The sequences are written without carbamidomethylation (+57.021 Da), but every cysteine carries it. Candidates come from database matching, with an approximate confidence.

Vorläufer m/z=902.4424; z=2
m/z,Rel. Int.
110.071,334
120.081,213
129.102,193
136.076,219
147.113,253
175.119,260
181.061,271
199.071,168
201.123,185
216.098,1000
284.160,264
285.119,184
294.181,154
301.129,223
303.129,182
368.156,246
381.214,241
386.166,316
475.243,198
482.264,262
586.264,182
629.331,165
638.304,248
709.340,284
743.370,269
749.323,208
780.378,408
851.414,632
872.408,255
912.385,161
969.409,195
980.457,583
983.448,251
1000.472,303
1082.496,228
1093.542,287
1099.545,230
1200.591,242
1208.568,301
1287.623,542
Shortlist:
1. SQSTLSTVQENFTSFK (confidence 99%)
PTMs: none | Molecular formula: C78H122N20O29 | Explained intensity: 49% | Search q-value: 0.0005 | Measured neutral mass: 1802.870 Da | Order not shown by the fragments: S1-Q2, T4-L5
Fragment assignments: 216.098 [b2] | 1287.623 [y11] | 386.166 [b4-18] | 1000.472 [y8] | 743.370 [y6] | 482.264 [y4] | 872.408 [y7] | 147.113 [y1] | 983.448 [y8-17] | 1200.591 [y10] | 381.214 [y3] | 1099.545 [y9] | 120.081 [immonium F] | 129.102 [y1-18] | 201.123 [internal LS] | 285.119 [b3-18] | 303.129 [b3] | 199.071 [b2-17] | 629.331 [y5] | 294.181 [y2]

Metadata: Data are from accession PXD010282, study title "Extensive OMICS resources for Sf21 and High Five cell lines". Organisms in this study: Spodoptera frugiperda and Trichoplusia ni. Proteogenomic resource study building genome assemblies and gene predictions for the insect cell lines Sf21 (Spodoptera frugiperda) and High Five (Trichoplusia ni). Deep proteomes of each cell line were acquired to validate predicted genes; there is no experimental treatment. The sample: strain: Sf21; material: cells; extract: tryptic peptides, high pH reversed-phase prefractionated; method: MaxQuant Andromeda peak list, HCD FTMS. For digestion, trypsin was used. Fragment m/z values are singly charged equivalents where a charge could be assigned, and as recorded otherwise.